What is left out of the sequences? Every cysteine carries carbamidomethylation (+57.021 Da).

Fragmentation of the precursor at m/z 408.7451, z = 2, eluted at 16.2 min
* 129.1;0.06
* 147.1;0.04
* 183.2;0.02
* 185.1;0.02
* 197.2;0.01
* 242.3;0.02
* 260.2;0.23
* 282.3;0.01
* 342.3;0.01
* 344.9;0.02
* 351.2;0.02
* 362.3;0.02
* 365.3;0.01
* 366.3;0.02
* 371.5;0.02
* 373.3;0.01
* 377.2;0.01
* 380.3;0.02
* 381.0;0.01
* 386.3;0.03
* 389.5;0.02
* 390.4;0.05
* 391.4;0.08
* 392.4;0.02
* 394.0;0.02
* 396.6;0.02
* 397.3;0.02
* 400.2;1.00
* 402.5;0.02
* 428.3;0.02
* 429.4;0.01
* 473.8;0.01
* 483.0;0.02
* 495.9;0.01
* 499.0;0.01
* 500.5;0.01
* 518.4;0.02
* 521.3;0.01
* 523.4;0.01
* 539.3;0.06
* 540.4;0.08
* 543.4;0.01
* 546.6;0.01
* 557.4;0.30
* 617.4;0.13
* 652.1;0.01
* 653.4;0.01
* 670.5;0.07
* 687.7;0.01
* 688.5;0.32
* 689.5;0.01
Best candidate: KAVEEIK
ID confidence: 99%
PTMs: none | Chemical formula: C36H65N9O12 | Matched intensity: 73% | Cleavages seen: 5 of 6 | Organism: Staphylococcus aureus | Observed mass: 815.476 Da | Order not fixed by the main ion series: none
Assigned peaks: 147.1 [y1]; 242.3 [y2-H2O]; 260.2 [y2]; 344.9 [y6^2]; 400.2 [prec-H2O^2]; 518.4 [y4]; 539.3 [b5-H2O]; 540.4 [b5-NH3]; 557.4 [b5]; 617.4 [y5]; 688.5 [y6]; 689.5 [y6+i]

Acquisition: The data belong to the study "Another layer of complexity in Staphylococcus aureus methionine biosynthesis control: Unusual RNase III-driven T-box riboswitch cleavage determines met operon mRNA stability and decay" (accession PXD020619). Origin (species): Staphylococcus aureus subsp. aureus str. Newman. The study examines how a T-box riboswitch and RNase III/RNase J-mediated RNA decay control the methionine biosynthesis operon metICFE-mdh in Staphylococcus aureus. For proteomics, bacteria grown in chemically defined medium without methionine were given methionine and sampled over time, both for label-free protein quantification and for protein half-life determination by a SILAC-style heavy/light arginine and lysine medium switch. Digestion enzyme: trypsin. Fragmentation was done with CID. MS2 resolution: low (0.5 m/z tolerance).